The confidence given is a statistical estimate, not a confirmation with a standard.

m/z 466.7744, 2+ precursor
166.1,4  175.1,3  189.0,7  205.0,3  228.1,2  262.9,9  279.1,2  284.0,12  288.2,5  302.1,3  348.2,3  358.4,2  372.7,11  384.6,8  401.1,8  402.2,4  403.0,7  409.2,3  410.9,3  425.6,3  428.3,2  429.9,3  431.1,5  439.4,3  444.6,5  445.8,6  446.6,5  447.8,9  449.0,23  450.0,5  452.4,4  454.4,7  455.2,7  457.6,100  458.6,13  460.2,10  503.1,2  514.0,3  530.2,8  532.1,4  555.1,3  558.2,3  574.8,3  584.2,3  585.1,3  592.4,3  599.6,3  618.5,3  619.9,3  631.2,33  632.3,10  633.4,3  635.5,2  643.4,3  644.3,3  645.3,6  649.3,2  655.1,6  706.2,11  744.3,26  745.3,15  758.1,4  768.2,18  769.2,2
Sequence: STITELLR - near certain, 98%
Modified residues: none | Formula: C40H73N11O14 | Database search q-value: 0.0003 | Residues the ladder does not order: S1-T2
Ion assignments:
166.1,4(unknown)  175.1,3(y1)  189.0,7(b2)  205.0,3(unknown)  228.1,2(unknown)  262.9,9(unknown)  279.1,2(unknown)  284.0,12(b3-H2O)  288.2,5(y2)  302.1,3(b3)  348.2,3(unknown)  358.4,2(unknown)  372.7,11(y6++)  384.6,8(unknown)  401.1,8(y3)  402.2,4(unknown)  403.0,7(b4)  409.2,3(unknown)  410.9,3(unknown)  425.6,3(unknown)  428.3,2(unknown)  429.9,3(unknown)  431.1,5(unknown)  439.4,3(unknown)  444.6,5(unknown)  445.8,6(unknown)  446.6,5(unknown)  447.8,9(unknown)  449.0,23(unknown)  450.0,5(unknown)  452.4,4(unknown)  454.4,7(unknown)  455.2,7(unknown)  457.6,100(precursor-H2O++)  458.6,13(unknown)  460.2,10(unknown)  503.1,2(unknown)  514.0,3(unknown)  530.2,8(y4)  532.1,4(b5)  555.1,3(unknown)  558.2,3(unknown)  574.8,3(unknown)  584.2,3(unknown)  585.1,3(unknown)  592.4,3(unknown)  599.6,3(unknown)  618.5,3(unknown)  619.9,3(unknown)  631.2,33(y5)  632.3,10(y5 iso1)  633.4,3(unknown)  635.5,2(unknown)  643.4,3(unknown)  644.3,3(unknown)  645.3,6(b6)  649.3,2(unknown)  655.1,6(unknown)  706.2,11(unknown)  744.3,26(y6)  745.3,15(y6 iso1)  758.1,4(unknown)  768.2,18(unknown)  769.2,2(unknown)

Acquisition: Species of origin: Ceratopteris richardii. Sample details: run type: fraction series; material: frond extract; extract: native extract, size exclusion chromatography. The protease here was trypsin. Measured on Orbitrap Fusion. Fragment m/z values are accurate only to about 0.5.